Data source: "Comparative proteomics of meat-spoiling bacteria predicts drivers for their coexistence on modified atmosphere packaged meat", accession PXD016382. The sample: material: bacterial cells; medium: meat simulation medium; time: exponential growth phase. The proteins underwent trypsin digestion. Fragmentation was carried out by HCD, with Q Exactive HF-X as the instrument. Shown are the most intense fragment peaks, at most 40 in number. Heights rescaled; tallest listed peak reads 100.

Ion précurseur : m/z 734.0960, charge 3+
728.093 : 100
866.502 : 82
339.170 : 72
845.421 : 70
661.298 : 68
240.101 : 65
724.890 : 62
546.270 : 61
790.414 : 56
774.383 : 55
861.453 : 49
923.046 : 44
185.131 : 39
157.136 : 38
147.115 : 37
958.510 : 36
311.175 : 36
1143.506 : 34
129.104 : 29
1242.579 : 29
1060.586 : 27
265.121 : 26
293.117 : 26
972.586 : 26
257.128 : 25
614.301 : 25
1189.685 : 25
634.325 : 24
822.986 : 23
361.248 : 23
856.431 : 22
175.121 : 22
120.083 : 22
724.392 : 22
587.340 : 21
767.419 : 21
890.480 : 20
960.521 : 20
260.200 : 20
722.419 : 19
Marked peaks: y1 +K = 147.115; y2 +L = 260.200; y3 +T = 361.248; y10 = 1189.685; y14++ = 822.986; y15++ +S = 866.502; y16++ +L = 923.046; y17++ +V = 972.586; b2 +QQ = 257.128; y1-H2O = 129.104; b2-NH3 = 240.101; b3-NH3 = 339.170; b7-H2O = 767.419; precursor-H2O+++ = 728.093
Potential peptides:
- QQVLSTQLLDEKETLLTLK, 90%
Mods: none
Calculated monoisotopic mass: 2199.2362 Da
Precursor error: +13.6 ppm
Share of listed intensity explained: 39%
Bond coverage: 8 of 18
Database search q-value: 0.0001
Order not shown by the fragments: T6-L9, D10-L16